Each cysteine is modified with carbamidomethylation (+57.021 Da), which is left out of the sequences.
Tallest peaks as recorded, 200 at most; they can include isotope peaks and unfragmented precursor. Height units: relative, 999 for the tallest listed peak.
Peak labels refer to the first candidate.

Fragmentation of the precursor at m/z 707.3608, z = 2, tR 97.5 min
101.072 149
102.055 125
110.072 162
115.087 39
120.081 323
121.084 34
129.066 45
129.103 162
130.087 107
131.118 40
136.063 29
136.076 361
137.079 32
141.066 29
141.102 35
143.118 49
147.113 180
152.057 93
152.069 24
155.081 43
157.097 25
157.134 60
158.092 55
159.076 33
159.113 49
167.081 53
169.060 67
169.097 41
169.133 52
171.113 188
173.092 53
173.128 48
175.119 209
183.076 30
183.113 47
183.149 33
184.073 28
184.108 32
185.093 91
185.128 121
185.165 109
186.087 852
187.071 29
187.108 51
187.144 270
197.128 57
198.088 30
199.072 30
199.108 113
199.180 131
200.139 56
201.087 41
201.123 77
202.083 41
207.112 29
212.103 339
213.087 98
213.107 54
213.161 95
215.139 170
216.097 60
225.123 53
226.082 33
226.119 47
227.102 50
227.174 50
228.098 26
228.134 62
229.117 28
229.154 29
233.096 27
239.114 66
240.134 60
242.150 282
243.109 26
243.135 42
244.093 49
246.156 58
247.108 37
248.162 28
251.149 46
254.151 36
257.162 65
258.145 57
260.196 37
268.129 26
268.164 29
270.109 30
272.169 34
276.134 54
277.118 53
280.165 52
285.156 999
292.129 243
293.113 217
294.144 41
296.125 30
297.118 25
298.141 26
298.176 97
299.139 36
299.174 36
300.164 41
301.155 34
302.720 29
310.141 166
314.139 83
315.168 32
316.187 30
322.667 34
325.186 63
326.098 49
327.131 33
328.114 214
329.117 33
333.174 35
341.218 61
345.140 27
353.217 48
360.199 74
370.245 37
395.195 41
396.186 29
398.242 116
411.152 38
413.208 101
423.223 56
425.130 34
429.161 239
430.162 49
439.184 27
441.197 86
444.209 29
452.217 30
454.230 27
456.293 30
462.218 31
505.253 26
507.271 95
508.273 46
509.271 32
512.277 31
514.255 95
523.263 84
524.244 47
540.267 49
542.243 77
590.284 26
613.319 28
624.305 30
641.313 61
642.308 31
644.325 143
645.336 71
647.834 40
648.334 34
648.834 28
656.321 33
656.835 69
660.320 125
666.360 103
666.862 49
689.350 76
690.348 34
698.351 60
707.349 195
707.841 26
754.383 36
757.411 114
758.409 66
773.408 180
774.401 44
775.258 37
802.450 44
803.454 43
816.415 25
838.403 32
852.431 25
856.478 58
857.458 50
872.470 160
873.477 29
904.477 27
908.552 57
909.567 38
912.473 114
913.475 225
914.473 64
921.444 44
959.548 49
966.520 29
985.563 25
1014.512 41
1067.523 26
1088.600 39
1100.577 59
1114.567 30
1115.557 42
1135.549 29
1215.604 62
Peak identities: 175.119 -> y1+, 246.156 -> y2+, 360.199 -> y3+, 507.271 -> y4+, 660.320 -> y5+, 773.408 -> y6+, 872.470 -> y7+, 985.563 -> y8+, 1100.577 -> y9+, 1215.604 -> y10+, 656.835 -> y11++, 199.108 -> b2+, 314.139 -> b3+, 429.161 -> b4+, 542.243 -> b5+, 641.313 -> b6+, 754.383 -> b7+, 454.230 -> b8++, 158.092 -> y1-NH3+, 647.834 -> y11-H2O++, 296.125 -> b3-H2O+, 411.152 -> b4-H2O+, 524.244 -> b5-H2O+, 171.113 -> a2+, 613.319 -> a6+, 698.351 -> precursor-H2O++, 328.114 -> int(PDD), 441.197 -> int(PDDI), 540.267 -> int(PDDIV), 110.072 -> immonium H, 120.081 -> immonium F, 121.084 -> immonium F 13C, 329.117 -> int(PDD) 13C, 430.162 -> b4+ 13C, 508.273 -> y4+ 13C, 648.334 -> y11-H2O++ 13C, 648.834 -> y11-H2O++ 13C2, 873.477 -> y7+ 13C
Peptide matches:
  TPDDIVLH(+15.99)FNAR (confidence 70%)

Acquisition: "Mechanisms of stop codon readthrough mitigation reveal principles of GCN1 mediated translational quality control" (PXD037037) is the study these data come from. Species listed for the study: Caenorhabditis elegans and Homo sapiens. Protease for the digest: trypsin. Instrument and fragmentation method: Q Exactive HF, HCD.